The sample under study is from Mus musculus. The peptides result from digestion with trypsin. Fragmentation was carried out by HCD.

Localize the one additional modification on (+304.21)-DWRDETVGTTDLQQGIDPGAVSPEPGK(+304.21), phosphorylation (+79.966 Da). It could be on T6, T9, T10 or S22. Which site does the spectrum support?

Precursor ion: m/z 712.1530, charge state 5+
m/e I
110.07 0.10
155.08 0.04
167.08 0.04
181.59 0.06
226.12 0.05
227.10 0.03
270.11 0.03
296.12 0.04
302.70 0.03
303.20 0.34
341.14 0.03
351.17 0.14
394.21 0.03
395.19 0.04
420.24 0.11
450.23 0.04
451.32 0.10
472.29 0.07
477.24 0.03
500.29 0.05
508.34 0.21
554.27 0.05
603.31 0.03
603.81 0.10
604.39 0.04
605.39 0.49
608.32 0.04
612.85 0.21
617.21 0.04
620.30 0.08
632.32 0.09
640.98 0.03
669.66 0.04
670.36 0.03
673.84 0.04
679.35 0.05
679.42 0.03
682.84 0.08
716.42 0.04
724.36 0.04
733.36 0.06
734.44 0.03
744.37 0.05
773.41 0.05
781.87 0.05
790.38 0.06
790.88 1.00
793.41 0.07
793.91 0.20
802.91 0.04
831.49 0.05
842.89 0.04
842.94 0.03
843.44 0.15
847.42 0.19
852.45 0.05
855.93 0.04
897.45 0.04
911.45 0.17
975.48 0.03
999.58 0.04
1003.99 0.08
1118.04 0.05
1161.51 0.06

A modification at S22 accounts for b11++ at 790.88, b12++ at 847.42 and b13++ at 911.45, whereas one at T10 does not. The ions b11++ at 790.88, b12++ at 847.42 and b13++ at 911.45 fit S22 and not T9. Putting the modification on S22 matches b11++ at 790.88, b12++ at 847.42 and b13++ at 911.45; putting it on T6 does not. S22 bears the modification, and the peptide is (+304.21)-DWRDETVGTTDLQQGIDPGAVS(+79.97)PEPGK(+304.21).

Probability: 0.99
Labelled peaks: 155.08 -> internal PG; 226.12 -> internal PGA; 227.10 -> internal PE; 270.11 -> internal DPG; 303.20 -> y3++; 341.14 -> internal DPGA; 420.24 -> b1; 451.32 -> y1; 500.29 -> y7-H3PO4++; 508.34 -> y2; 554.27 -> b6++; 603.81 -> b7++; 605.39 -> y3; 612.85 -> y10-H3PO4++; 632.32 -> b8++; 670.36 -> y11-H3PO4++; 673.84 -> b9-H2O++; 682.84 -> b9++; 716.42 -> y4-H2O; 724.36 -> b10-H2O++; 733.36 -> b10++; 734.44 -> y4; 781.87 -> b11-H2O++; 790.88 -> b11++; 831.49 -> y5; 847.42 -> b12++; 911.45 -> b13++; 975.48 -> b14++; 999.58 -> y7-H3PO4; 1003.99 -> b15++; 1118.04 -> b17++